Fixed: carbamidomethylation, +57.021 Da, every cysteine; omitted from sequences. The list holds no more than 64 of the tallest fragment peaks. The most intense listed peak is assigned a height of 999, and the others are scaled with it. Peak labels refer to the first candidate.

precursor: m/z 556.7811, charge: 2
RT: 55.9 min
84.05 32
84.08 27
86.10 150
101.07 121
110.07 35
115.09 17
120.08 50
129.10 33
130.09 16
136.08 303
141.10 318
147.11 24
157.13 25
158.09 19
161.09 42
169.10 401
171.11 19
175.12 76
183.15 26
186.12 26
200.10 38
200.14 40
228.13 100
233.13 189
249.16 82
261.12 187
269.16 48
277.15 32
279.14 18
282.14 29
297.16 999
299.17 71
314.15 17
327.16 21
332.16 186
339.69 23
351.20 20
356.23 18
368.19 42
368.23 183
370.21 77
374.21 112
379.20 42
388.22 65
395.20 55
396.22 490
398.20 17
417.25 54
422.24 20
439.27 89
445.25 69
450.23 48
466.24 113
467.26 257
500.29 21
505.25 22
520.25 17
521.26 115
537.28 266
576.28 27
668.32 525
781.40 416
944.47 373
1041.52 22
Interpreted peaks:
m/z 175.12: y1
m/z 395.20: y3
m/z 466.24: y4
m/z 537.28: y5
m/z 668.32: y6
m/z 781.40: y7
m/z 944.47: y8
m/z 1041.52: y9
m/z 521.26: y9^2+
m/z 169.10: b2
m/z 332.16: b3
m/z 445.25: b4
m/z 576.28: b5
m/z 158.09: y1-NH3
m/z 520.25: y5-NH3
m/z 314.15: b3-H2O
m/z 141.10: a2
m/z 417.25: a4
m/z 200.10: int. AAG
m/z 233.13: int. PY-CO
m/z 249.16: int. YI-CO
m/z 261.12: int. PY
m/z 277.15: int. YI
m/z 374.21: int. PYI
m/z 505.25: int. PYIM
m/z 86.10: immonium L/I
m/z 136.08: immonium Y
Peptide: APYIMAAGYR
Probability correct: 50%
Lower-ranked matches: APYLMAAGYR (50%)
Precursor neutral mass: 1111.548 Da

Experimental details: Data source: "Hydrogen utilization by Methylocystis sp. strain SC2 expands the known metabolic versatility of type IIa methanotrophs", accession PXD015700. Sample from Methylocystis hydrogenophila. The sample: strain: SC2; material: cells. Protease: trypsin. MS instrument: Q Exactive.